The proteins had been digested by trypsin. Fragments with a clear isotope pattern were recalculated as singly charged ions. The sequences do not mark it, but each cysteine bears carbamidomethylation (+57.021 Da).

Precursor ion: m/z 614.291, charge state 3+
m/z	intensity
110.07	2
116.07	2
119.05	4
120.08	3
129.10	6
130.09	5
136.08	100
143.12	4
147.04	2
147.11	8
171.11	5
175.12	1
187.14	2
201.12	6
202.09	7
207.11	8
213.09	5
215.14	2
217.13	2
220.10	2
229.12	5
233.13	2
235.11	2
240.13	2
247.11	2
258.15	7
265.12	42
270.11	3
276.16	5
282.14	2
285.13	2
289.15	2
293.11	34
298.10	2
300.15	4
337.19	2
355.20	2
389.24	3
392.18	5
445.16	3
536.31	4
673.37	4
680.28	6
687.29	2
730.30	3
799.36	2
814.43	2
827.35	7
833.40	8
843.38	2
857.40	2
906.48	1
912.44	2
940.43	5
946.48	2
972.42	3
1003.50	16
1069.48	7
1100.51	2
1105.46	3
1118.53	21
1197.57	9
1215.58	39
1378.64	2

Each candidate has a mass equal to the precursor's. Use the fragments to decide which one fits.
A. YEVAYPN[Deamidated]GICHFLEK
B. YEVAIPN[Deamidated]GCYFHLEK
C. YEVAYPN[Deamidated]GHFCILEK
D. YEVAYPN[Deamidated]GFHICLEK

A, namely YEVAYPN[Deamidated]GICHFLEK. In terms of matched b and y ions, the counts are 14 for A, 8 for B, 10 for C and 10 for D.

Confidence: 0.99
Fragment annotation: imm(H) at 110.07, imm(F) at 120.08, y1-H2O at 129.10, y1-NH3 at 130.09, imm(Y) at 136.08, int(VA-CO) at 143.12, y1 at 147.11, int(VA) at 171.11, int(EV-CO) at 201.12, int(AY-CO) at 207.11, int(PN[Deamidated]) at 213.09, int(EV) at 229.12, int(AY) at 235.11, y2-H2O at 258.15, a2 at 265.12, int(PN[Deamidated]G) at 270.11, y2 at 276.16, int(EVA-H2O) at 282.14, int(HF) at 285.13, b2 at 293.11, int(CH) at 298.10, int(EVA) at 300.15, y5^2+ at 337.19, y3 at 389.24, b3 at 392.18, int(CHF) at 445.16, y4 at 536.31, y5 at 673.37, int(PN[Deamidated]GICH) at 680.28, y6 at 833.40, y7 at 946.48, y8 at 1003.50, y9-H2O at 1100.51, y9 at 1118.53, y10-H2O at 1197.57, y10 at 1215.58, y11 at 1378.64